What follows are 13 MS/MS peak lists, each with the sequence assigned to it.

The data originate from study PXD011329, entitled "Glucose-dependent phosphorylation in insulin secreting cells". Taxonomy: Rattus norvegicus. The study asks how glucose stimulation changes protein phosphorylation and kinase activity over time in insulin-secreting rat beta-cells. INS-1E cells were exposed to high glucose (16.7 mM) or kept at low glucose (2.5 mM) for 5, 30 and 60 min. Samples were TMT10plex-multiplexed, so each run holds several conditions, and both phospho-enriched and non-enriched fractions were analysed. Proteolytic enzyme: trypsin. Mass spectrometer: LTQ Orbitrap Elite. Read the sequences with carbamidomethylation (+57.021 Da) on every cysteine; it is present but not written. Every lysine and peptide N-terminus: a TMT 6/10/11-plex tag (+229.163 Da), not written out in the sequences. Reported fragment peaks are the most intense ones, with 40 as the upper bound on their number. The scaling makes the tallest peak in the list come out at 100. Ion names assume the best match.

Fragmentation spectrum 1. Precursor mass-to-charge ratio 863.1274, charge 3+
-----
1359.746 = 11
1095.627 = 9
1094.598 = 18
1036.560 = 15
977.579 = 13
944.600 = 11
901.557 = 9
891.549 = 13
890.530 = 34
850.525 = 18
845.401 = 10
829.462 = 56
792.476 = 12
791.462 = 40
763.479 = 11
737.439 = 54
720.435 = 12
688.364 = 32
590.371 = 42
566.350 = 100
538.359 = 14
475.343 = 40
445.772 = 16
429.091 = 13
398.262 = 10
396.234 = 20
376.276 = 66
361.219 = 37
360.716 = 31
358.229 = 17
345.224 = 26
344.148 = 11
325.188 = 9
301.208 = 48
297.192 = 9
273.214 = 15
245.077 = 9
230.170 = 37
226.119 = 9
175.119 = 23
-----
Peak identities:
int. APG	226.119
tag ion	230.170
int. DE	245.077
a1+	273.214
b1+	301.208
int. PGAV	325.188
int. EVD	344.148
y1+	376.276
b2+	398.262
y2+	475.343
a4+	538.359
b4+	566.350
y3+	590.371
y4+	737.439
b7+	791.462
y5+	850.525
b8+	890.530
y7+	1094.598
Leading candidate: APPAPGAVSGSSGEVDELFDVK, 0.99
Mods: only the fixed ones
Elemental formula: C109[13C]8H185N25[15N]2O38
Monoisotopic mass: 2586.3583 Da
Neutral mass: 2586.360 Da

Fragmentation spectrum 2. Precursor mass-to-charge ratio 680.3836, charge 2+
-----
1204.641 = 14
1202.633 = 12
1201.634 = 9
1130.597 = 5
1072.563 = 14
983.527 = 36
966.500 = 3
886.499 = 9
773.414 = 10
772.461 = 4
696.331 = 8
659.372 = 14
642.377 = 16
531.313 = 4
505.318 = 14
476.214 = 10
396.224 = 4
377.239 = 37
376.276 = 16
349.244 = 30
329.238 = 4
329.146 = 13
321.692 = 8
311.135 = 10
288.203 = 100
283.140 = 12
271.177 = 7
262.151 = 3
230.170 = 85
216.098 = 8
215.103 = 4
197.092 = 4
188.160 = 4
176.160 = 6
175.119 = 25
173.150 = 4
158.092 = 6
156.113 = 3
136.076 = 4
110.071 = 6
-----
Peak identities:
y1-NH3+	158.092
y1+	175.119
tag ion	230.170
y2-NH3+	271.177
int. PGQ	283.140
y2+	288.203
a1+	349.244
b1+	377.239
int. PGQL	396.224
b3+	531.313
b4+	659.372
b5+	772.461
b6+	886.499
y9-NH3+	966.500
y9+	983.527
b8+	1072.563
Leading candidate: FPGQLNADLR, 0.99
Mods: only the fixed ones
Elemental formula: C58[13C]4H99N16[15N]O17
Monoisotopic mass: 1358.7509 Da
Neutral mass: 1358.753 Da

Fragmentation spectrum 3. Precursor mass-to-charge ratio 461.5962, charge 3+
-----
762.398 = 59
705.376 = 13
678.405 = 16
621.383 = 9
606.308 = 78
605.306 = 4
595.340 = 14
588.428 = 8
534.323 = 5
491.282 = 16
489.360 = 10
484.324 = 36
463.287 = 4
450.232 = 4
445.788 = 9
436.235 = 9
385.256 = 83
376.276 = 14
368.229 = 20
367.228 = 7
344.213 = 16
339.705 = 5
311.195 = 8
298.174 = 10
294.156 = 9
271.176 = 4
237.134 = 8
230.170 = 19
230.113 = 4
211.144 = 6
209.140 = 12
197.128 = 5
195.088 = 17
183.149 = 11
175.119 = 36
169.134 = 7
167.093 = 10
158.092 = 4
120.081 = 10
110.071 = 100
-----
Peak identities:
imm H	110.071
imm F	120.081
y1-NH3+	158.092
int. GH-CO	167.093
int. VP-CO	169.134
y1+	175.119
int. PI-CO	183.149
int. GH	195.088
int. VP	197.128
int. HV-CO	209.140
int. PI	211.144
tag ion	230.170
int. HV	237.134
y2-NH3+	271.176
int. VGH	294.156
y8+++	298.174
y5++	311.195
y6++	339.705
b1+	344.213
y3-NH3+	368.229
y3+	385.256
b6++	450.232
a2+	463.287
y4+	484.324
b2+	491.282
b3+	606.308
y5+	621.383
y6+	678.405
b4+	705.376
b5+	762.398
Leading candidate: NFDVGHVPIR, 0.99
Mods: only the fixed ones
Elemental formula: C60[13C]4H100N17[15N]O16
Monoisotopic mass: 1381.7669 Da
Neutral mass: 1381.767 Da

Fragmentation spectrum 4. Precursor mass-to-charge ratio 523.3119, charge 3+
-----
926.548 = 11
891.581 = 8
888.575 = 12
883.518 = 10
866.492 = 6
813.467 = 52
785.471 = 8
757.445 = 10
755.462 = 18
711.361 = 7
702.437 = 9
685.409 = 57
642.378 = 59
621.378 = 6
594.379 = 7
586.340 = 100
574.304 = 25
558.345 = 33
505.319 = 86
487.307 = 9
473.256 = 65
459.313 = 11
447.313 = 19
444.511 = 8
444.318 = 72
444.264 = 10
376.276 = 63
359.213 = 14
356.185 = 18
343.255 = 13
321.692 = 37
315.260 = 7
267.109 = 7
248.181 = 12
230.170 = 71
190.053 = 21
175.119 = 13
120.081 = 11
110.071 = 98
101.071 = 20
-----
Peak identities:
imm Q	101.071
imm H	110.071
tag ion	230.170
int. HE	267.109
y3++	321.692
b1+	359.213
y1+	376.276
b2+	473.256
y2-H2O+	487.307
y2+	505.319
a3+	558.345
b3+	586.340
y3+	642.378
b4+	685.409
y4+	755.462
a5+	785.471
b5+	813.467
y5-NH3+	866.492
y5+	883.518
b6+	926.548
Leading candidate: ENIVQLHEK, 0.99
Mods: only the fixed ones
Elemental formula: C64[13C]8H120N16[15N]2O20
Monoisotopic mass: 1566.9135 Da
Neutral mass: 1566.914 Da

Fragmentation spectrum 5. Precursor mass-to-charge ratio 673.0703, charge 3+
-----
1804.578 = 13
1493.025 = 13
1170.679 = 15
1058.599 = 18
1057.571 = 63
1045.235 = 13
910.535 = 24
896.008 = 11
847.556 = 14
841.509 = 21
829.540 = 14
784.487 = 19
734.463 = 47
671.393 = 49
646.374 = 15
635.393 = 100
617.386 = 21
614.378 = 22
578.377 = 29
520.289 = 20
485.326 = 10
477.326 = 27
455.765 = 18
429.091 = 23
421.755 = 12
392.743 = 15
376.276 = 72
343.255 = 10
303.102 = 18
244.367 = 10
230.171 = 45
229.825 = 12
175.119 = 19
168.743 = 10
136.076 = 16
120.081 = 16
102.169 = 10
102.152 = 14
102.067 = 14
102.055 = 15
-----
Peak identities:
imm E	102.055
tag ion	230.171
y1+	376.276
y2+	477.326
b3+	485.326
y3+	578.377
b4+	614.378
y4-H2O+	617.386
y4+	635.393
b5+	671.393
y5+	734.463
b6+	784.487
y6-H2O+	829.540
b7+	841.509
y6+	847.556
b8-H2O+	910.535
b9+	1057.571
b10+	1170.679
Leading candidate: AIAEGLGSELLVGTTK, 0.98
Mods: only the fixed ones
Elemental formula: C84[13C]8H159N19[15N]2O28
Monoisotopic mass: 2016.1873 Da
Neutral mass: 2016.189 Da

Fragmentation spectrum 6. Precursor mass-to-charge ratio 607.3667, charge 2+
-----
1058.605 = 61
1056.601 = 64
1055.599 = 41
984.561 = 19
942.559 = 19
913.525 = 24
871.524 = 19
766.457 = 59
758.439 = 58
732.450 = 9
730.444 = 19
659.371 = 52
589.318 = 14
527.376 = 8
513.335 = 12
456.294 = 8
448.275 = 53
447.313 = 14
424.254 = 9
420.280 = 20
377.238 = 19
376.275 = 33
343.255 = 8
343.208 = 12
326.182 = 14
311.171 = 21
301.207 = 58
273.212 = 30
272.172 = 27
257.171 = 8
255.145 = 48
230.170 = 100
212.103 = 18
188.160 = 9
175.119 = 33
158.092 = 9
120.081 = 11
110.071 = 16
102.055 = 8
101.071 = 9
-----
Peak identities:
imm F	120.081
y1-NH3+	158.092
y1+	175.119
int. PN	212.103
tag ion	230.170
y2-NH3+	255.145
y2+	272.172
a1+	273.212
b1+	301.207
int. PNV	311.171
y3-NH3+	326.182
y3+	343.208
a2+	420.280
int. PNVI	424.254
b2+	448.275
y4+	456.294
b4+	659.371
a5+	730.444
b5+	758.439
y7+	766.457
b6+	871.524
y8+	913.525
b7+	942.559
Leading candidate: AFPNVIAPR, 0.99
Mods: only the fixed ones
Elemental formula: C54[13C]4H93N14[15N]O13
Monoisotopic mass: 1212.7182 Da
Neutral mass: 1212.719 Da

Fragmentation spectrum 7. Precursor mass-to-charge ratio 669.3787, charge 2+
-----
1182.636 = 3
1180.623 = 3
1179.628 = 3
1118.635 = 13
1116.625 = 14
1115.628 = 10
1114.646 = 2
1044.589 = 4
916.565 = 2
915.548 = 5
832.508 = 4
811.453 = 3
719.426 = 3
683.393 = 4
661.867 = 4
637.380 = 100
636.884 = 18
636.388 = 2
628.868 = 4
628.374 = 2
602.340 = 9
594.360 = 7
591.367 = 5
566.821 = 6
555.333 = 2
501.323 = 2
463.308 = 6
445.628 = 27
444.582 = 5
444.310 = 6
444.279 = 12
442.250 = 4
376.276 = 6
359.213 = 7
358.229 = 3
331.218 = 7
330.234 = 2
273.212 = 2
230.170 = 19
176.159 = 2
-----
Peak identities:
tag ion	230.170
a1+	331.218
b1+	359.213
y1+	376.276
b2-CH4SO+	442.250
y2+	463.308
b3-CH4SO+	555.333
y3+	591.367
precursor-CH4SO++	637.380
b4-CH4SO+	683.393
y4+	719.426
b5-CH4SO+	811.453
y5+	832.508
y6-CH4SO+	915.548
Leading candidate: EM[Oxidation]LQQSK, 0.90
Mods: oxidation on M2
Elemental formula: C51[13C]8H102N12[15N]2O18S
Monoisotopic mass: 1336.7426 Da
Neutral mass: 1336.743 Da

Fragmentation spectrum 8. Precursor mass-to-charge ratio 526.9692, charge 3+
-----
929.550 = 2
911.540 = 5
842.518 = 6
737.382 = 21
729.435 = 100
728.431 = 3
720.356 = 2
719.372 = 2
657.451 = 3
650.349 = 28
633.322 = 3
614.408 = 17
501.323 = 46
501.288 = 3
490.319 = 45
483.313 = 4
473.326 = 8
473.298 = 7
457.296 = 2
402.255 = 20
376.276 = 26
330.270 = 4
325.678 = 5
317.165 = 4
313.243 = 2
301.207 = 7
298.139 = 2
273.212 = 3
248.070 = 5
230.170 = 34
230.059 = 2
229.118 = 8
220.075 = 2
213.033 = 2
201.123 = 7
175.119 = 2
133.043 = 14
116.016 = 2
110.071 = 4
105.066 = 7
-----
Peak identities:
imm C(cam)	133.043
int. TV	201.123
int. SC-CO	220.075
int. LD	229.118
int. SC-H2O	230.059
tag ion	230.170
int. SC	248.070
a1+	273.212
b1+	301.207
y3-NH3++	317.165
y3++	325.678
y1+	376.276
b2+	402.255
a3+	473.326
b3-H2O+	483.313
y2+	490.319
b3+	501.323
b4+	614.408
y3-NH3+	633.322
y3+	650.349
y4-H2O+	719.372
y4-NH3+	720.356
b5+	729.435
y4+	737.382
b6+	842.518
b7-H2O+	911.540
b7+	929.550
Leading candidate: ATVLDLSCNK, 0.99
Mods: only the fixed ones
Elemental formula: C62[13C]8H121N15[15N]2O21S
Monoisotopic mass: 1577.8853 Da
Neutral mass: 1577.886 Da

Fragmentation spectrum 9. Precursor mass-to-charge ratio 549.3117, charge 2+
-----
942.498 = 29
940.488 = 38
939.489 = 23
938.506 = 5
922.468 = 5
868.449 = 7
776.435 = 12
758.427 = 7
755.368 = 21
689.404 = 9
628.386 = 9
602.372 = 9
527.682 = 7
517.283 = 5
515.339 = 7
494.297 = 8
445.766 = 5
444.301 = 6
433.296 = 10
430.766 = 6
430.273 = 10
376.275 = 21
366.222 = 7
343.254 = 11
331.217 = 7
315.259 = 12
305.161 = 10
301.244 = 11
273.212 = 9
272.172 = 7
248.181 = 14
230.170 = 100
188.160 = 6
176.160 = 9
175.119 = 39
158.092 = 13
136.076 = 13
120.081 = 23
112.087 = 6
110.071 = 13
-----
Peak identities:
imm R-NH3	112.087
imm F	120.081
y1-NH3+	158.092
y1+	175.119
tag ion	230.170
y2-NH3+	305.161
a1+	315.259
b1+	343.254
b2+	444.301
b3+	515.339
b4+	602.372
b5+	689.404
y7+	755.368
b6-H2O+	758.427
b6+	776.435
Leading candidate: ITASSSFR, 0.99
Mods: only the fixed ones
Elemental formula: C45[13C]4H81N12[15N]O15
Monoisotopic mass: 1096.6080 Da
Neutral mass: 1096.609 Da

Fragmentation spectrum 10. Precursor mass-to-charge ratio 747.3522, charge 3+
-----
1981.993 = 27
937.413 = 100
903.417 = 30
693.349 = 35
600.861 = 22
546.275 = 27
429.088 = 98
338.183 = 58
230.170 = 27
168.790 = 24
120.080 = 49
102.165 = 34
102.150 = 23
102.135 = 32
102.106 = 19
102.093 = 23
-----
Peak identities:
imm F	120.080
tag ion	230.170
y2+	338.183
b4+	546.275
b5+	693.349
y7+	903.417
b7+	937.413
Leading candidate: GDGSFEDISSITMFADYR, 0.90
Mods: only the fixed ones
Elemental formula: C95[13C]4H147N22[15N]O34S
Monoisotopic mass: 2239.0306 Da
Neutral mass: 2239.035 Da

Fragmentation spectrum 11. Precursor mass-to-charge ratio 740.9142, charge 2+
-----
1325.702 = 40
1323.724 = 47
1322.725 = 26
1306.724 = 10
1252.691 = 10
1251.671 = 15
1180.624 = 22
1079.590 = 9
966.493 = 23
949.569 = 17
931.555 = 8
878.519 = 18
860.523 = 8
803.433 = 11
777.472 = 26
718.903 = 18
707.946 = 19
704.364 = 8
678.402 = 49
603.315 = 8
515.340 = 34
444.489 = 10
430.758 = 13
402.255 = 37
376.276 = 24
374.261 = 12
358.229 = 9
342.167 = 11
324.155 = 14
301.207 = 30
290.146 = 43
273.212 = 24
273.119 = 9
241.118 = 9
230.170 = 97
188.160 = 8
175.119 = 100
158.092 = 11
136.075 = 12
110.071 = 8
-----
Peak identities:
imm Y	136.075
y1-NH3+	158.092
y1+	175.119
tag ion	230.170
y2-NH3+	273.119
a1+	273.212
y2+	290.146
b1+	301.207
a2+	374.261
b2+	402.255
b3+	515.340
y5+	603.315
b4+	678.402
y6+	704.364
b5+	777.472
y7+	803.433
b6-H2O+	860.523
b6+	878.519
b7-H2O+	931.555
b7+	949.569
y8+	966.493
y9+	1079.590
y10+	1180.624
b10+	1306.724
Leading candidate: ATLYVTAIEDR, 0.99
Mods: only the fixed ones
Elemental formula: C63[13C]4H110N15[15N]O21
Monoisotopic mass: 1479.8136 Da
Neutral mass: 1479.814 Da

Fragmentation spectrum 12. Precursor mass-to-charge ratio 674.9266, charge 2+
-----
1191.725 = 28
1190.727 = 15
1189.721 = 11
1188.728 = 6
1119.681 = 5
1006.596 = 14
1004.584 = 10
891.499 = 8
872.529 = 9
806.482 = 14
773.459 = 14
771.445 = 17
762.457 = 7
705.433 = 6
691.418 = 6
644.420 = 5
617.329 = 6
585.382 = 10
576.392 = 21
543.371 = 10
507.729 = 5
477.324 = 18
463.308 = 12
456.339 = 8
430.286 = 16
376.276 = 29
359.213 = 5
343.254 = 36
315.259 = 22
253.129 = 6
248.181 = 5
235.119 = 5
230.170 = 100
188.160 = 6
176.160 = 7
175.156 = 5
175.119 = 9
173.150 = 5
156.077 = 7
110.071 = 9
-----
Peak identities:
tag ion	230.170
a1+	315.259
b1+	343.254
y1+	376.276
b2+	430.286
y2+	477.324
b3+	543.371
y3+	576.392
b4+	644.420
y4+	705.433
b5+	773.459
y5+	806.482
b6+	872.529
y7+	1006.596
Leading candidate: LSITEVTK, 0.99
Mods: only the fixed ones
Elemental formula: C55[13C]8H111N11[15N]2O18
Monoisotopic mass: 1347.8379 Da
Neutral mass: 1347.839 Da

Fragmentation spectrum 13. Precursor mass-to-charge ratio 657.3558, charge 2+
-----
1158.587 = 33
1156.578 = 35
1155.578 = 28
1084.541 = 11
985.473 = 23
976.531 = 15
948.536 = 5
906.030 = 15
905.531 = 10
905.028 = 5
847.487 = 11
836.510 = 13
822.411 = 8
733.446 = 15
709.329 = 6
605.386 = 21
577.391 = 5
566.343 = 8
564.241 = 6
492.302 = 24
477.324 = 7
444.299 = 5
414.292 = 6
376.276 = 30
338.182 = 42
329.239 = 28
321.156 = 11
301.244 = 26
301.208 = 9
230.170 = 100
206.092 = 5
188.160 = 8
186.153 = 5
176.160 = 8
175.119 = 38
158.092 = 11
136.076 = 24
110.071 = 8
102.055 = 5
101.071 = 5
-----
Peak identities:
imm Q	101.071
imm E	102.055
imm Y	136.076
y1-NH3+	158.092
y1+	175.119
tag ion	230.170
a1+	301.244
y2-NH3+	321.156
b1+	329.239
y2+	338.182
b2+	492.302
y4-NH3+	564.241
a3+	577.391
b3+	605.386
y5+	709.329
b4+	733.446
y6+	822.411
b5+	847.487
a6+	948.536
b6+	976.531
y7+	985.473
Leading candidate: VYLQNEYR, 0.99
Mods: only the fixed ones
Elemental formula: C57[13C]4H93N14[15N]O17
Monoisotopic mass: 1312.6978 Da
Neutral mass: 1312.697 Da